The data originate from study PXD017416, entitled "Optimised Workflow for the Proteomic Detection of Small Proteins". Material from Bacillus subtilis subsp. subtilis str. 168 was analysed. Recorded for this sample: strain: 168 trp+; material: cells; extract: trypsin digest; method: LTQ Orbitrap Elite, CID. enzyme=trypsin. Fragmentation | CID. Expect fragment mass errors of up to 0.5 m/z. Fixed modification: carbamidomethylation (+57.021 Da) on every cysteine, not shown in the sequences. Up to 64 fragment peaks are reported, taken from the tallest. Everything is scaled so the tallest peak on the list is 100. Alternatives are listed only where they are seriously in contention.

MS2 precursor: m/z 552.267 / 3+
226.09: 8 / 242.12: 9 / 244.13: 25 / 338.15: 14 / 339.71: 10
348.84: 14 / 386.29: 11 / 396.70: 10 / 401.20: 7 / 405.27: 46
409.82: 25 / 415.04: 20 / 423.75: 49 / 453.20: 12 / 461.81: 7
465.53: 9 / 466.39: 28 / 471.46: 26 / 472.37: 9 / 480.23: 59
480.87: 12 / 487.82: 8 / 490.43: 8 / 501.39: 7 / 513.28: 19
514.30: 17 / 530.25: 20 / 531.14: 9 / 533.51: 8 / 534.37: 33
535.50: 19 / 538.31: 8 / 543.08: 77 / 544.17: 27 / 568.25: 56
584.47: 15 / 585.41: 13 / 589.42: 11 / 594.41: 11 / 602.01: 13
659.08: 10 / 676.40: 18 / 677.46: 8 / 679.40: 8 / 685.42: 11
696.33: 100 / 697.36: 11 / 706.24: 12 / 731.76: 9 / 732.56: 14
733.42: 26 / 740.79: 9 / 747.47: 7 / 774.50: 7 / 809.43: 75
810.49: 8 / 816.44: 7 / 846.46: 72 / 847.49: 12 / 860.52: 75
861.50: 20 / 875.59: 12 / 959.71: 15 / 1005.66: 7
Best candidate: FRDEQGIIQDDYR (99%)
Modifications: none | Calculated monoisotopic mass: 1653.7747 Da | Intensity explained: 51% | Bond coverage: 8 of 12 | Protein: 6-phospho-beta-glucosidase GmuD (gmuD, O05508) | Protein's organism: Bacillus subtilis | Residues whose order the peaks leave open: F1-Q5
Annotation:
- y2, 338.15
- y3, 453.20
- y4, 568.25
- y5, 696.33
- y5++, 348.84
- y6, 809.43
- y6++, 405.27
- y7++, 461.81
- y8++, 490.43
- b6, 733.42
- b7, 846.46
- b7++, 423.75
- b8++, 480.23
- b10++, 602.01
- b12++, 740.79
- y5-NH3, 679.40
- b3-H2O, 401.20
- b4-H2O, 530.25
- b8-H2O++, 471.46
- b5 or y11++, 676.40
- b4-H2O M+1, 531.14
- y5 M+1, 697.36
- y6 M+1, 810.49
- b7 M+1, 847.49